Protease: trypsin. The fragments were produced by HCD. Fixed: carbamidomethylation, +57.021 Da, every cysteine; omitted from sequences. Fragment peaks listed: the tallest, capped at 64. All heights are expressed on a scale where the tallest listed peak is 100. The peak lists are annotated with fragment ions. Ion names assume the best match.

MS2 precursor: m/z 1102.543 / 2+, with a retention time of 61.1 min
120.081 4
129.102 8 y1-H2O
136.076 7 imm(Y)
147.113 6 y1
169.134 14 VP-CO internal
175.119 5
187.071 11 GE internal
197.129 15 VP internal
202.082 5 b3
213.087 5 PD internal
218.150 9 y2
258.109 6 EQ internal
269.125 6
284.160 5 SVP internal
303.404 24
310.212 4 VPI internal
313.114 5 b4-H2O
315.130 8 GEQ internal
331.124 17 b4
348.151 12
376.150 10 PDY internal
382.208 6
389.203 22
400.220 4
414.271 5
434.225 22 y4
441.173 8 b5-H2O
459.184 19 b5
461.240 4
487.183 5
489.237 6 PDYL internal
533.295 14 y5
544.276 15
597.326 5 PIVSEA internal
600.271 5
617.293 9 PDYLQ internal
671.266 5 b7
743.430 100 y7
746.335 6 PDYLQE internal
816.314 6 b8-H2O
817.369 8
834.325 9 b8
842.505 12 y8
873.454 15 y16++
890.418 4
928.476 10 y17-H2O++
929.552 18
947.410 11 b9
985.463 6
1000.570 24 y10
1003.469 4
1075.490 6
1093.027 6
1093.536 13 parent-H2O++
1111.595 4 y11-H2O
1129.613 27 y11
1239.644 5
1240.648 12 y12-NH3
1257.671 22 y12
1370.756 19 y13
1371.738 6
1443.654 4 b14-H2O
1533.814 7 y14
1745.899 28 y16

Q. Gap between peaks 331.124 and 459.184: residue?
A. The interval measures 128.060 and matches glutamine (Q), residue mass 128.059.

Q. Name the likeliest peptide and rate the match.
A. SGGEQPDYLQEASVPIVSEAK (near certain)

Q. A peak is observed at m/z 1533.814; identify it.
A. The ion at m/z 1533.814 is y14, corresponding to the last 14 residues (YLQEASVPIVSEAK), charge 1+.

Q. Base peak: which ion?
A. Peak at m/z 743.430, assigned y7: the last 7 residues (PIVSEAK), charge 1+.

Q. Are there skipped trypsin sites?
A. None were missed.